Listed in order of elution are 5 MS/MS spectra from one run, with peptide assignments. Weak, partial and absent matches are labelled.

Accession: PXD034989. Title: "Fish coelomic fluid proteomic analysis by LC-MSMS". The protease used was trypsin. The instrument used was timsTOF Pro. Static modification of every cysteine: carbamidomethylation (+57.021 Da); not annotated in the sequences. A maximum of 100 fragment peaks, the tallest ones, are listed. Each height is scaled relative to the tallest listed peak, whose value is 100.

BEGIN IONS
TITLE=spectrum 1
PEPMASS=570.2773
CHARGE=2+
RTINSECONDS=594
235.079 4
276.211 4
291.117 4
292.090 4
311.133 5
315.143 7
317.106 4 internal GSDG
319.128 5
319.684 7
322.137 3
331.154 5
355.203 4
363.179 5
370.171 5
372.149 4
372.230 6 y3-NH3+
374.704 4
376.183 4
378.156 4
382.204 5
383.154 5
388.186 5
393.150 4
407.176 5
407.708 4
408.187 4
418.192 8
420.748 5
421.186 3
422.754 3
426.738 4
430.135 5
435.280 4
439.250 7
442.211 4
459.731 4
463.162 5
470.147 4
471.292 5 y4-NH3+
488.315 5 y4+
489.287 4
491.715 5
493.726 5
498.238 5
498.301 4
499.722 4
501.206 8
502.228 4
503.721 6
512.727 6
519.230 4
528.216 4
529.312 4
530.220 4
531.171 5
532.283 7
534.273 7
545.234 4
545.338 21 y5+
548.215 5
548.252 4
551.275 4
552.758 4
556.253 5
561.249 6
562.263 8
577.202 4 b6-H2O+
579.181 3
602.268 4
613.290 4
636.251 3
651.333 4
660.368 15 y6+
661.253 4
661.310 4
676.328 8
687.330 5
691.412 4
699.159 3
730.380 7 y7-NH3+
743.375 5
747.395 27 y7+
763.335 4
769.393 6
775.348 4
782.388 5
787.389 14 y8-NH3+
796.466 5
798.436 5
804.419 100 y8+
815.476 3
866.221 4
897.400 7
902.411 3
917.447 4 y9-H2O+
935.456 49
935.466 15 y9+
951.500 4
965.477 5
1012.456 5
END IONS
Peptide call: GFMGSDGVNKK
Confidence: 99%
Alternatives: -
PTMs: none

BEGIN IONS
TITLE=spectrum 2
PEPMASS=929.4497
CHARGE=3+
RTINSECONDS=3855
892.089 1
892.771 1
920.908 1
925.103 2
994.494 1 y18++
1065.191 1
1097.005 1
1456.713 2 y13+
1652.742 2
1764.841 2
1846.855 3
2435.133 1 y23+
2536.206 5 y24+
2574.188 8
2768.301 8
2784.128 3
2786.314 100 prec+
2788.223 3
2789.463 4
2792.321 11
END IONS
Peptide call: IHTSGSESVAVFDPVSTAHDDTLLCK
Confidence: 60%
Alternatives: other [40%]

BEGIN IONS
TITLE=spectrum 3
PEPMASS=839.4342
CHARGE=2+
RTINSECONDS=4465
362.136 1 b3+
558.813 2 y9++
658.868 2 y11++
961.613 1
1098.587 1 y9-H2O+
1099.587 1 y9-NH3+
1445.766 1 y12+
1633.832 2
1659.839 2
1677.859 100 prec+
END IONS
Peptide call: TMELSPAILEDFRR
Confidence: 60%
Alternatives: other [40%]

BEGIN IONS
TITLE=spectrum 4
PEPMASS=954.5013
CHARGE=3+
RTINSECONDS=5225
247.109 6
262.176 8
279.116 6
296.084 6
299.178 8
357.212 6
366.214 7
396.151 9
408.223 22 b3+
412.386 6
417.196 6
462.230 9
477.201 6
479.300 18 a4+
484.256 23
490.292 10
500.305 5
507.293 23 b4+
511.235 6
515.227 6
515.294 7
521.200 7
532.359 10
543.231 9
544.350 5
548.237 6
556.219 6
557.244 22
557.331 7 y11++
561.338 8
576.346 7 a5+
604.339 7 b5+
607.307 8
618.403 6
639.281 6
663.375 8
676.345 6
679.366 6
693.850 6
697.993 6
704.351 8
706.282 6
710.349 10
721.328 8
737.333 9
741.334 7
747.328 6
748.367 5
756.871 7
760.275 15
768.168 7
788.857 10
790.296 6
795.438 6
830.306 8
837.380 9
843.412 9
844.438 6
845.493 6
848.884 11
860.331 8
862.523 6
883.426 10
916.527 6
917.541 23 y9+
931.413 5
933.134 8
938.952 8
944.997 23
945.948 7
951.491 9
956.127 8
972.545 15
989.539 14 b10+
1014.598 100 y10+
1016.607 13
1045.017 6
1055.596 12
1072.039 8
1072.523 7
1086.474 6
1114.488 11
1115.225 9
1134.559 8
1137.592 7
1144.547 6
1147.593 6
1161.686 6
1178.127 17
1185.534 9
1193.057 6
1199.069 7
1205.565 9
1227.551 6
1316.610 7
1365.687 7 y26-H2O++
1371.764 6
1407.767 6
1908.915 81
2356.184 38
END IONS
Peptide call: IFFVPVAGGTPEEM(+15.99)EQVPGSTTAIVLR
Confidence: 90%
Alternatives: -
PTMs: oxidation on M14

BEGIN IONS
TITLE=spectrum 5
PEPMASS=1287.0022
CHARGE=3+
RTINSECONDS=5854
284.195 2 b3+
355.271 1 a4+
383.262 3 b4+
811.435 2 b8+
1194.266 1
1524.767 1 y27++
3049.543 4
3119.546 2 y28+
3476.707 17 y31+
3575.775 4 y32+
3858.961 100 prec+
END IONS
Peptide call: LAVVPEMAPVVQVLVYSM(+15.99)LPSETVIAHSM(+15.99)NFPTEK
Confidence: 60%
Alternatives: other [40%]